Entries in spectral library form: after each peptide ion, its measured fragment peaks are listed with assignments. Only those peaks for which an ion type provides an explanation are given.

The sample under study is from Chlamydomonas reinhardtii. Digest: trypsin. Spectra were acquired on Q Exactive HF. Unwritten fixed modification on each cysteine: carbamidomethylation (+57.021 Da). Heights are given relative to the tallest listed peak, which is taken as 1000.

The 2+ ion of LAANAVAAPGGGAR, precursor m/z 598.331
<112.087, 11> <Imm-R-NH3>
<171.113, 35> <int AV>
<175.119, 63> <y1>
<185.129, 38> <b2>
<212.103, 14> <int PGG>
<226.117, 14> <int APG>
<240.133, 34> <int AAP>
<257.124, 74> <int AAN>
<283.141, 40> <int APGG>
<285.155, 20> <int NAV>
<356.194, 43> <int ANAV>
<424.221, 56> <b5-NH3>
<441.241, 51> <b5>
<514.274, 300> <y6>
<585.312, 221> <y7>
<656.347, 1000> <y8>
<755.421, 534> <y9>
<826.454, 250> <y10>
<940.498, 234> <y11>
<1011.534, 154> <y12>
P(correct): 0.99

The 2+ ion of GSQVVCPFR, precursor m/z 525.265
<120.081, 42> <Imm-F>
<133.043, 12> <Imm-C(cam)>
<158.093, 14> <y1-NH3>
<175.119, 120> <y1>
<255.109, 31> <b3-H2O>
<355.157, 25> <b4-NH3>
<372.186, 34> <b4>
<402.214, 113> <y3-NH3>
<419.239, 168> <y3>
<562.245, 78> <y4-NH3>
<579.272, 412> <y4>
<678.338, 1000> <y5>
<777.405, 851> <y6>
<888.440, 105> <y7-NH3>
<905.456, 90> <y7>
P(correct): 0.99